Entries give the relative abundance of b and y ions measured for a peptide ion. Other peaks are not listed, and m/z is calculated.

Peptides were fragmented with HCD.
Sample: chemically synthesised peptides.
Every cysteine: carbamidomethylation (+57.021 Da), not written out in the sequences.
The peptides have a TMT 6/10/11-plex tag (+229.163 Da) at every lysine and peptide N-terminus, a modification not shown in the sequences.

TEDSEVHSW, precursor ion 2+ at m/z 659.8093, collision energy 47
205.0972 9 y_1
292.1292 4 y_2
331.2179 13 b_1
429.1881 2 y_3
460.2605 16 b_2
575.2874 94 b_3
662.3195 58 b_4
791.3621 100 b_5
890.4305 11 b_6

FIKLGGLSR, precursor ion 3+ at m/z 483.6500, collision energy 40
175.1190 77 y_1
262.1510 8 y_2
375.2350 3 y_3
377.2386 46 b_1
424.2939 43 b_3^2
432.2565 8 y_4
480.3136 23 y_7^2
480.8360 17 b_4^2
489.2780 33 y_5
490.3227 20 b_2
509.3467 34 b_5^2
536.8557 32 y_8^2
537.8574 100 b_6^2
594.3995 21 b_7^2
602.3621 30 y_6
637.9155 37 b_8^2
959.6199 7 y_7
1072.7040 5 y_8

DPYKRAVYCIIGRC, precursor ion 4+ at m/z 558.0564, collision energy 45
179.0485 23 y_1
335.1496 2 y_2
345.1971 100 b_1
373.5623 3 b_5^3
392.1711 18 y_3
430.2641 2 b_7^3
442.2499 12 b_2
481.7892 13 b_4^2
484.6186 6 b_8^3
505.2551 27 y_4
537.9621 12 b_9^3
575.6568 30 b_10^3
605.3132 4 b_3
618.3392 22 y_5
629.0095 22 y_13^3
726.4242 3 b_8^2
778.3698 14 y_6
806.4395 6 b_9^2
941.4332 13 y_7
1040.5016 4 y_8
1111.5387 6 y_9

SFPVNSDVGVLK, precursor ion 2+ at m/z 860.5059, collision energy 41
317.2022 100 b_1
376.2757 64 y_1
464.2707 74 b_2
489.3598 44 y_2
561.3234 10 b_3
588.4282 12 y_3
645.4497 39 y_4
660.3918 15 b_4
744.5181 33 y_5
774.4348 11 b_5
859.5450 8 y_6
861.4668 2 b_6
946.5771 14 y_7
976.4937 39 b_7
1060.6200 13 y_8
1075.5621 7 b_8
1132.5836 14 b_9
1159.6884 2 y_9
1231.6520 6 b_10
1256.7412 15 y_10
1344.7361 2 b_11

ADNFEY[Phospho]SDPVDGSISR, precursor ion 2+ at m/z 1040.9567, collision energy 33
175.1190 9 y_1
262.1510 5 y_2
301.2073 9 b_1
375.2350 2 y_3
416.2343 34 b_2
462.2671 2 y_4
519.2885 77 y_5
530.2772 11 b_3
634.3155 7 y_6
677.3456 7 b_4
806.3882 10 b_5
830.4366 100 y_8
945.4636 2 y_9
1049.4178 5 b_6
1136.4498 2 b_7
1251.4768 45 b_8
1275.5253 2 y_11
1404.5679 1 y_12
1447.5980 2 b_10
1551.6364 1 y_13
1562.6250 10 b_11
1665.6792 3 y_14
1780.7062 1 y_15

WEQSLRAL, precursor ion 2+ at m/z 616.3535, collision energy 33
132.1019 10 y_1
203.1390 19 y_2
359.2401 6 y_3
416.2495 25 b_1
472.3242 5 y_4
515.2876 100 b_6^2
545.2921 37 b_2
673.3507 24 b_3
687.4148 32 y_6
760.3827 37 b_4
816.4574 30 y_7
873.4668 18 b_5

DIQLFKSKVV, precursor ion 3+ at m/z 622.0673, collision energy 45
345.1971 100 b_1
458.2812 34 b_2
509.8549 4 y_5^2
574.4125 8 y_3
583.3891 8 y_6^2
586.3398 64 b_3
602.3787 6 b_6^2
639.9311 5 y_7^2
645.8947 7 b_7^2
661.4446 21 y_4
699.4238 28 b_4
703.9604 4 y_8^2
760.5024 6 y_9^2
846.4922 16 b_5
1165.7709 3 y_6
1278.8550 2 y_7

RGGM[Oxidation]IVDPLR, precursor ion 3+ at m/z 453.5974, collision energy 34
175.1190 32 y_1
324.1785 3 b_4^2
380.7205 3 b_5^2
385.2558 100 y_3
430.2547 3 b_6^2
487.2604 3 y_9^2
487.7682 46 b_7^2
500.2827 8 y_4
536.2946 5 b_8^2
592.8366 1 b_9^2
599.3511 7 y_5
712.4352 3 y_6

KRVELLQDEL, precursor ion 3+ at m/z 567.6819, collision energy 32
132.1019 22 y_1
261.1445 3 y_2
376.1714 1 y_3
486.3238 9 b_4^2
542.8658 10 b_5^2
599.4078 29 b_6^2
663.4371 44 b_7^2
720.9506 100 b_8^2
785.4719 65 b_9^2

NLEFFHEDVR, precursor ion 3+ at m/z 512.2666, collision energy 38
175.1190 16 y_1
274.1874 100 y_2
328.1616 19 y_5^2
344.2131 21 b_1
389.2143 8 y_3
401.6957 2 y_6^2
457.2972 25 b_2
509.2714 2 b_6^2
518.2569 16 y_4
573.7927 1 b_7^2
586.3398 59 b_3
631.3062 4 b_8^2
655.3158 21 y_5
733.4082 25 b_4
802.3842 5 y_6
880.4766 8 b_5
949.4526 2 y_7

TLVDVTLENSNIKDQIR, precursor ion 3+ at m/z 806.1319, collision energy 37
175.1190 39 y_1
288.2030 7 y_2
331.2179 43 b_1
416.2616 82 y_3
444.3019 39 b_2
501.3189 4 y_6^2
531.2885 11 y_4
543.3704 29 b_3
558.3403 7 y_7^2
601.8564 11 y_8^2
658.3973 100 b_4
658.8778 25 y_9^2
723.3991 7 y_10^2
757.4657 36 b_5
779.9412 11 y_11^2
830.4650 14 y_12^2
858.5134 36 b_6
879.9992 36 y_13^2
888.5464 11 y_5
937.5127 18 y_14^2
943.5536 7 b_13^2
971.5975 11 b_7
987.0469 14 y_15^2
1001.0671 32 b_14^2
1043.5889 14 y_16^2
1065.0963 7 b_15^2
1100.6400 14 b_8
1115.6735 7 y_7
1121.6384 21 b_16^2
1202.7054 7 y_8
1316.7484 14 y_9
1445.7910 11 y_10
1558.8750 7 y_11
1659.9227 7 y_12

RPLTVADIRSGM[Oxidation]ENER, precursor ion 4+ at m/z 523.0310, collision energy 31
175.1190 4 y_1
491.7978 100 b_7^2
554.2642 58 y_9^2
639.0016 4 b_15^3
647.2962 2 y_11^2